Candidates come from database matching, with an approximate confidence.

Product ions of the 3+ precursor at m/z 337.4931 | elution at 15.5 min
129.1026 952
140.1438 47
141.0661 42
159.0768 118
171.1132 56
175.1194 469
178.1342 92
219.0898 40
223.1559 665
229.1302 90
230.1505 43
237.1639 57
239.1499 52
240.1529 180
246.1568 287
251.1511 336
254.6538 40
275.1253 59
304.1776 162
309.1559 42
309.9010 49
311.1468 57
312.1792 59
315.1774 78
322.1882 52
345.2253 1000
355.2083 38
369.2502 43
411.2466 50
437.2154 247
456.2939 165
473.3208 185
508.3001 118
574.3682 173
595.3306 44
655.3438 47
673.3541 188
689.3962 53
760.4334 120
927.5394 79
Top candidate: DANDSPVHR
P(correct): 90%
Modified residues: none; Mass error: -0.2 ppm; Backbone bonds with an ion: 5 of 8; Protein's organism: Homo sapiens; Observed mass: 1009.457 Da; Order taken from the database: D1-D4
Identified fragments: {"159.0768": "a2", "175.1194": "y1", "254.6538": "y4++", "312.1792": "y2", "411.2466": "y3", "508.3001": "y4", "595.3306": "y5"}
Probably mixed in: HIADTKVAR, 3+, precursor 337.53. Ions: y2 246.1568, b2 251.1511, b3 322.1882, y3 345.2253, b4 437.2154, y4 473.3208, y5 574.3682, y6 689.3962, y7 760.4334

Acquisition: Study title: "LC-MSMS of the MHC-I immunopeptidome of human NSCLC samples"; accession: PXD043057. The specimen is from Homo sapiens. Sample conditions: material: lung tumor tissue; clinical group: non-small cell lung carcinoma; extract: MHC class I immunoprecipitation (W6/32), eluted peptides. The workflow contained no protease digestion step. Spectra were acquired on orbitrap.